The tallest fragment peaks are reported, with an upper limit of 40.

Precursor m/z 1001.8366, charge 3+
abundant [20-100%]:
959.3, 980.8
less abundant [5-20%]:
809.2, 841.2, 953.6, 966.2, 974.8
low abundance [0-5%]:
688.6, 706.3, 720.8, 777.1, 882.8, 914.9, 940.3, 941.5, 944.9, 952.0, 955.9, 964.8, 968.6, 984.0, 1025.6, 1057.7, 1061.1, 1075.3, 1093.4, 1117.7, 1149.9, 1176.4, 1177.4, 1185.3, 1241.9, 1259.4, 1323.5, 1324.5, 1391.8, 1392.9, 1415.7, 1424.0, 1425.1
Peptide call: (+229.16)-EGM(+15.99)TK(+229.16)EEC(+57.02)LQFTANALALAM(+15.99)ER - probable, 90%
PTMs: a TMT 6/10/11-plex tag on the N-terminus, oxidation on M3, a TMT 6/10/11-plex tag on K5, carbamidomethylation on C8 and oxidation on M20
Formula: C121[13C]8H213N31[15N]2O42S3
Theoretical neutral mass: 3002.4917 Da
Precursor error: -1.2 ppm
Cleavages seen: 6 of 21
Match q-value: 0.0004
From protein: Proteasome subunit beta type-6 (PSMB6, P28072)
Species: Homo sapiens
Precursor neutral mass: 3002.488 Da
Stretches of unproven order: E1-L9, F11-A15, A19-R22
Assignments: b9++ (777.1), b10++ (841.2), b15++ (1093.4), b16++ (1149.9), b17++ (1185.3), b18++ (1241.9)

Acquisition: This sample is of Homo sapiens origin. Recorded for this sample: run type: fraction series; material: hiPSC-derived pancreatic endocrine cells and adult pancreatic islets (mixed in TMT pool); extract: basic pH reversed-phase peptide fraction. The proteins had been digested by trypsin. The fragmentation method was CID, and the measurements were made on Orbitrap Fusion. Fragment tolerance: 0.5 m/z.